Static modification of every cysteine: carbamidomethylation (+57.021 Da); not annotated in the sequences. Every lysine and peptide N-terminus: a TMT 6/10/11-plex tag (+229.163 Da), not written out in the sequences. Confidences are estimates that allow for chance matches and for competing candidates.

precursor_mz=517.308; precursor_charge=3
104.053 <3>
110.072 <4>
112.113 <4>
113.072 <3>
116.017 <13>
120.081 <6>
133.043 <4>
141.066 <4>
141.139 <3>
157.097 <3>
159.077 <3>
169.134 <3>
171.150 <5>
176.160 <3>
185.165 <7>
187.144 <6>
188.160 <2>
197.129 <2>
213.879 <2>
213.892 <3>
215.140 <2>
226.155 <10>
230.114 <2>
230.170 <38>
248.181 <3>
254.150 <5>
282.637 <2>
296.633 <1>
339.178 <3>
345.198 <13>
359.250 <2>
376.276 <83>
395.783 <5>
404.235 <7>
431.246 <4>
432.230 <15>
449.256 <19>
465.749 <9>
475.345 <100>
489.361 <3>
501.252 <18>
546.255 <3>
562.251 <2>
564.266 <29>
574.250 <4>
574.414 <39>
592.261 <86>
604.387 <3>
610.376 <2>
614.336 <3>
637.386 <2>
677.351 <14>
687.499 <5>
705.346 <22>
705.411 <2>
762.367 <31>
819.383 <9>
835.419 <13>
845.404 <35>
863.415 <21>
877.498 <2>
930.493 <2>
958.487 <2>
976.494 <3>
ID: DSCIGTLVVK
Reliability: 0.99
Modifications: only the fixed ones
Molecular formula: C62[13C]8H122N14[15N]2O20S
Theoretical neutral mass: 1548.8951 Da
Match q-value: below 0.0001
Protein: Complement C3 (C3, P01027)
Precursor neutral mass: 1548.902 Da
Labelled peaks: 475.345 [y2+] | 592.261 [b3+] | 376.276 [y1+] | 574.414 [y3+] | 230.170 [whole tag] | 845.404 [b6-H2O+] | 762.367 [b5+] | 564.266 [a3+] | 705.346 [b4+] | 863.415 [b6+] | 432.230 [b2+] | 677.351 [a4+] | 835.419 [a6+] | 345.198 [b1+] | 404.235 [a2+] | 187.144 [int. TL-CO] | 687.499 [y4+] | 574.250 [b3-H2O+] | 141.066 [int. GT-H2O] | 133.043 [imm(C(cam))] | 159.077 [int. GT] | 976.494 [b7+] | 958.487 [b7-H2O+] | 215.140 [int. TL] | 359.250 [y1-NH3+] | 197.129 [int. TL-H2O]

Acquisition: Derived from Mus musculus. enzyme=trypsin. Spectra were acquired on Q Exactive HF.